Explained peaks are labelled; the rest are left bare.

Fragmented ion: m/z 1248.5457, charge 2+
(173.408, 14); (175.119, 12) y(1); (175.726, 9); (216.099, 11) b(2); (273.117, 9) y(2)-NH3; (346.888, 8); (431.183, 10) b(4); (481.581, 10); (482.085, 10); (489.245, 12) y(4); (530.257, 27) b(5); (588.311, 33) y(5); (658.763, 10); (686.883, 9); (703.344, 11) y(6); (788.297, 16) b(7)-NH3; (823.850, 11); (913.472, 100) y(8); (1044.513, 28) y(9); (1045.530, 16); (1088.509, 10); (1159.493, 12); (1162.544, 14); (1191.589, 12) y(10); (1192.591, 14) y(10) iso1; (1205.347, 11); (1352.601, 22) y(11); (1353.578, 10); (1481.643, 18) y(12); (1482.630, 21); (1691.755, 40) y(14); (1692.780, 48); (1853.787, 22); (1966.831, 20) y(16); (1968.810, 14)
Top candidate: TNTNVNC[Carboxymethyl]PIEC[Carboxymethyl]FMPLDVQADR
Certainty: confident, 99%
Also possible: nothing close
Mods: carboxymethylation on C7 and carboxymethylation on C11
Theoretical neutral mass: 2495.0767 Da
Precursor mass error: +0.1 ppm
From protein: Fibronectin (Fn1, P11276)
Protein positions: 2452-2472
Taxon: Mus musculus
Neutral mass: 2495.077 Da
Stretches of unproven order: T1-N2, T3-N4, N6-C7, P8-I9, P14-L15, Q18-D20

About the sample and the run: Sample: Mus musculus. The study characterises large non-lytic cellular fragments, termed motile vesicles (MoVes), released by migrating cancer cells, and asks whether they carry genomic DNA and distinct proteins. Vesicle proteins isolated from the conditioned medium of mouse 4T1 breast cancer cells were profiled by LC-MS/MS. Only one run is deposited here, so no comparisons are supported. The peptides result from digestion with trypsin. Tandem mass spectra were obtained on Orbitrap Fusion.